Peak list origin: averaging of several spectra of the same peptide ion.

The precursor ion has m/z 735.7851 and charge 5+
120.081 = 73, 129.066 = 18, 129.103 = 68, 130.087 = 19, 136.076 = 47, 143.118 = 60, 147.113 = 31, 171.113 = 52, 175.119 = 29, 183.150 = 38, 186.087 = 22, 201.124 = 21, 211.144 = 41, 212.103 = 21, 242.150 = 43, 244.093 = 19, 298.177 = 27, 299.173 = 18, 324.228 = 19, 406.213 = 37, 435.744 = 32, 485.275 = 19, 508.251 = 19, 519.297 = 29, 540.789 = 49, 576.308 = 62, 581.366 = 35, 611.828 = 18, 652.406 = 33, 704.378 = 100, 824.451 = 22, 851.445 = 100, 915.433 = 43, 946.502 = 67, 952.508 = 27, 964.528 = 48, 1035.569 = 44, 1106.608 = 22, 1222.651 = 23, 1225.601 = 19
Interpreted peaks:
175.12: y1 +R
946.50: y8
171.11: b2 +VA
242.15: b3 +A
299.17: b4 +G
143.12: a2
298.18: int PSL
324.23: int PLL
508.25: int QHIE
120.08: immonium F
136.08: immonium Y
Best match: VAAGEPLLAQQHIEGHYQVDPSLFKPN[+0.9840]ADFLLR
Certainty: low

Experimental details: Organism of origin: Escherichia coli. Note that fragmentation was by HCD.